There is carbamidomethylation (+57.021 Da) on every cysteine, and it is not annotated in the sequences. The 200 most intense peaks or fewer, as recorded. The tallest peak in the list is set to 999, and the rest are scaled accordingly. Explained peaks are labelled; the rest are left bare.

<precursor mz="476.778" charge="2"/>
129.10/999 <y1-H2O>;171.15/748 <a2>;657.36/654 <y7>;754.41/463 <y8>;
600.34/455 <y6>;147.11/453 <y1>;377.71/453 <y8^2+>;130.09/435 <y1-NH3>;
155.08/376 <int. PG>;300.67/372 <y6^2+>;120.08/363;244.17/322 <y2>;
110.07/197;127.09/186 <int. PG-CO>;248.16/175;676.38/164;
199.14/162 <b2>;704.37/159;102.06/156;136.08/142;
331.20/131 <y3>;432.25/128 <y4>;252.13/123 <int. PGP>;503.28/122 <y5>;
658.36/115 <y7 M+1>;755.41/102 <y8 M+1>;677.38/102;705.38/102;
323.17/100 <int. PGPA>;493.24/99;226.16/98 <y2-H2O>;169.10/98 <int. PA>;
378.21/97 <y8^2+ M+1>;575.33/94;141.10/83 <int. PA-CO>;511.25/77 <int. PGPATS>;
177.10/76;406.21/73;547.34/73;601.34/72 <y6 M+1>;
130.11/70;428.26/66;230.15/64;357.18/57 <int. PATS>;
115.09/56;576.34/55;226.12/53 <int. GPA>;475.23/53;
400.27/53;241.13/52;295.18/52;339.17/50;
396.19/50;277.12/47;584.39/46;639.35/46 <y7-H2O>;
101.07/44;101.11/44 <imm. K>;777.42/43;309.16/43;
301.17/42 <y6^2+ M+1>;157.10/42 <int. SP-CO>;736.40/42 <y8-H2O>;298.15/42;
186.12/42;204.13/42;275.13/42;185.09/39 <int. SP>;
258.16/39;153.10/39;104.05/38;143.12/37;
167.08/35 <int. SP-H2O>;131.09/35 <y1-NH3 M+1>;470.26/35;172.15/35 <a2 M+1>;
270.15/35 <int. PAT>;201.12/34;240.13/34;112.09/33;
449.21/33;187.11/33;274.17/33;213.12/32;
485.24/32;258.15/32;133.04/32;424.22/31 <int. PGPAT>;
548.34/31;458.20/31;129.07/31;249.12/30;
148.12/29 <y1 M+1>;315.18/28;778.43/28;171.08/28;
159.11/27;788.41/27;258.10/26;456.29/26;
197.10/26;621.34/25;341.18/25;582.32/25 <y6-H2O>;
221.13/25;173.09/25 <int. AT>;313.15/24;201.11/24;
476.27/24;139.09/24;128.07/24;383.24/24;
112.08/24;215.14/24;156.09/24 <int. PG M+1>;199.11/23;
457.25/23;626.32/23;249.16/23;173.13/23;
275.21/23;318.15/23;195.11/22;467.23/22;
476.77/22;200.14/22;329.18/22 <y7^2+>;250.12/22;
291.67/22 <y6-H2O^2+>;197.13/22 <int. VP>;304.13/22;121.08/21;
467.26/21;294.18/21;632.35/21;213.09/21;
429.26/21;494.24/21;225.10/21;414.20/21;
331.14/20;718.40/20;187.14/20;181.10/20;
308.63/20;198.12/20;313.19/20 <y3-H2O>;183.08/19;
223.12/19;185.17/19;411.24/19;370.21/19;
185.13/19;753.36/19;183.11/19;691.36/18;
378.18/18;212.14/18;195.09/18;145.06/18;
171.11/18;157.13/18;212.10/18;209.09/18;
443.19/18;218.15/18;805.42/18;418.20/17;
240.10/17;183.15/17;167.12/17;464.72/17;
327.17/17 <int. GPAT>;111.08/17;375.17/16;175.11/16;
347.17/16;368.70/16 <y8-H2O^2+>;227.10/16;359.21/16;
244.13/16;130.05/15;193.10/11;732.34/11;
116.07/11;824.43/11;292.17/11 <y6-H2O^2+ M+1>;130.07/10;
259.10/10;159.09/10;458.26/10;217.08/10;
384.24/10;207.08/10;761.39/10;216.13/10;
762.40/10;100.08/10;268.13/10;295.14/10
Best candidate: VVPGPATSPK (99%)
Bonds covered: 8 of 9 | Protein: Uncharacterized protein C6orf132 homolog (Q91Z58)

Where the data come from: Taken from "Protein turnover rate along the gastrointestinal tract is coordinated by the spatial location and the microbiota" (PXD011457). Taxon: Mus musculus. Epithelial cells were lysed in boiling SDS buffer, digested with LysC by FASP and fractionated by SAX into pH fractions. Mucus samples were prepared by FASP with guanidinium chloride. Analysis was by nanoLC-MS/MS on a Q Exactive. Experimental condition: fraction: SAX fraction pH 11. The technique used to fragment the peptides was HCD.